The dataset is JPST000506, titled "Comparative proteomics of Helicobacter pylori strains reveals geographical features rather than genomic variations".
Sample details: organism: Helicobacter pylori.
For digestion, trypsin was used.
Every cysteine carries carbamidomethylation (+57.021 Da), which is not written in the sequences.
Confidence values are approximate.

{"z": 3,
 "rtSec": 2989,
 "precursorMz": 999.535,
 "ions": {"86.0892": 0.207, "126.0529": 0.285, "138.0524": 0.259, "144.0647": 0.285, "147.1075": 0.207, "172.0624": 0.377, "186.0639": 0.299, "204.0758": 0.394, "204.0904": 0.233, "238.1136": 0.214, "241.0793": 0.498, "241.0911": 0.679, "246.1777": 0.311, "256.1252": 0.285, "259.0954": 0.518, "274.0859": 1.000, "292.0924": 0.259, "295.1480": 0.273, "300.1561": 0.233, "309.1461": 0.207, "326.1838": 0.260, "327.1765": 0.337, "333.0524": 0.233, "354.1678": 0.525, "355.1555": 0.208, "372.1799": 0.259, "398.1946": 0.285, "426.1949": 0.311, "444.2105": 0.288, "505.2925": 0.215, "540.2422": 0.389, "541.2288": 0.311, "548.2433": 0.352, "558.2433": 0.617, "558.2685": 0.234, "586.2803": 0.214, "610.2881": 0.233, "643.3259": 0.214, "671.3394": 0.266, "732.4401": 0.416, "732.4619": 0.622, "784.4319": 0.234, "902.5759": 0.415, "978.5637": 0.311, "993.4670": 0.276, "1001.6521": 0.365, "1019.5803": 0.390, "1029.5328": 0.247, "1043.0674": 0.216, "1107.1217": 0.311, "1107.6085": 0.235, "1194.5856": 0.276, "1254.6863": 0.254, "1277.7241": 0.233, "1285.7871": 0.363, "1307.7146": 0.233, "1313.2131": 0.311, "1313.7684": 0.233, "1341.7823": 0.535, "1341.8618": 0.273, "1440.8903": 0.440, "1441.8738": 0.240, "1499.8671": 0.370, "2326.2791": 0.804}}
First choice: no reliable match